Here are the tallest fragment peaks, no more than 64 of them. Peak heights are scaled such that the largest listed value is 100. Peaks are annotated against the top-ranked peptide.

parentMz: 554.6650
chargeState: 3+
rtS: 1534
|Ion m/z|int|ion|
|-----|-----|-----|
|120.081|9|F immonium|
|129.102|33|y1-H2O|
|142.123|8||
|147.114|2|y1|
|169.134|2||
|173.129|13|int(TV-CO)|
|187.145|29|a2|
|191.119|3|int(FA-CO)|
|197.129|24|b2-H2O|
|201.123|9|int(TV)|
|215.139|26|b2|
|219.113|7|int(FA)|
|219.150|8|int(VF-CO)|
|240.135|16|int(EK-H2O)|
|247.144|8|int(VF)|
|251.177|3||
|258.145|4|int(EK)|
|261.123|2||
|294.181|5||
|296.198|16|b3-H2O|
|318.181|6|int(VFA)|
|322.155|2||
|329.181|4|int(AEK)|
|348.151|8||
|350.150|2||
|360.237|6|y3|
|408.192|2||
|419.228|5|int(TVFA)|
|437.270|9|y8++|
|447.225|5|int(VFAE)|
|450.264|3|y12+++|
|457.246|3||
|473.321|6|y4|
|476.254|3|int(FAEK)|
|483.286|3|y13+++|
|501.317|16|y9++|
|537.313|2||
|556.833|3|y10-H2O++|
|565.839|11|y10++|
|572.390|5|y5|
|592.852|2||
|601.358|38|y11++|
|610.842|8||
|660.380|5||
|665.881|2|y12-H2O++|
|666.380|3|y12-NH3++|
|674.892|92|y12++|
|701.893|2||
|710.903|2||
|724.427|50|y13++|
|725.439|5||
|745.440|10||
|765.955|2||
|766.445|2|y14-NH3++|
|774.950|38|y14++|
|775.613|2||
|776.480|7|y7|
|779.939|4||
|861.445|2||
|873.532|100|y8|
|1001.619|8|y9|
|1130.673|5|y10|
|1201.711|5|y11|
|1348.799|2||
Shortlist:
  ITVFAEKPGFVIGRK 99%
Modified residues: none
Chemical formula: C79H128N20O19
Theoretical neutral mass: 1660.9665 Da
Precursor mass error: +4.0 ppm
Matched intensity: 88%
Protein: Small ribosomal subunit protein uS3 (rps3, Q6LXE7)

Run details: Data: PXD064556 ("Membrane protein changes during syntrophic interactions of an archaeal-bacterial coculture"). The study covers Nitratidesulfovibrio vulgaris str. Hildenborough and Methanococcus maripaludis S2. Experimental condition: treatment: monoculture; material: whole cells; medium: CCMA medium, anaerobic, 37 °C; time: stationary phase. For digestion, trypsin was used. Run on Orbitrap Exploris 480, fragmented with HCD.